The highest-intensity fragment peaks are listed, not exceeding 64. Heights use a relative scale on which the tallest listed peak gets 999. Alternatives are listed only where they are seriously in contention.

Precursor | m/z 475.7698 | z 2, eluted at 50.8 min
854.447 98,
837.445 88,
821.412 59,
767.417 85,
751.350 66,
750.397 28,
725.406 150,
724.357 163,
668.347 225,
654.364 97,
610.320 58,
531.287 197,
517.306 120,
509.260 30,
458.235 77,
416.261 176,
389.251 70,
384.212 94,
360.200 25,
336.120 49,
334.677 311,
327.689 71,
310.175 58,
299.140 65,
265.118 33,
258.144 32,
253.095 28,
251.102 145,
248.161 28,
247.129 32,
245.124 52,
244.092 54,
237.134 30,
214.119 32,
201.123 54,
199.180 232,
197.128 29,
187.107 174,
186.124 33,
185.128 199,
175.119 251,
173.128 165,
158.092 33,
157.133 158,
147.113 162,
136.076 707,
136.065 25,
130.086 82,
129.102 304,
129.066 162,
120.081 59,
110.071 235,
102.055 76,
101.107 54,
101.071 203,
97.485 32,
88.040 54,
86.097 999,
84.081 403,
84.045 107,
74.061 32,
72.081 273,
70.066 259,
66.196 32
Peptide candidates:
1) ILNYQATK - 99%
Mods: none
Monoisotopic mass: 949.5233 Da
Intensity explained: 43%
Bonds covered: 5 of 7
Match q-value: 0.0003
Protein: Exocyst complex component SEC5 (SEC5, P89102)
Residues: 220-227
Taxon: Saccharomyces cerevisiae
Neutral mass: 949.525 Da
Order not fixed by the main ion series: Y4-A6
Labelled peaks: 74.061 -> immonium T, 84.045 -> immonium Q-NH3, 84.081 -> immonium K-NH3, 86.097 -> immonium L/I, 101.071 -> immonium Q, 101.107 -> immonium K, 129.102 -> y1-H2O, 130.086 -> y1-NH3, 136.076 -> immonium Y, 147.113 -> y1, 199.180 -> a2, 248.161 -> y2, 610.320 -> y5, 724.357 -> y6, 837.445 -> y7

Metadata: Species: Saccharomyces cerevisiae. The sample: material: whole cell lysate, affinity pulldown eluate; medium: YPD; time: mid-exponential phase. Proteolysis: trypsin. The mass spectrometer used for acquisition was Q Exactive.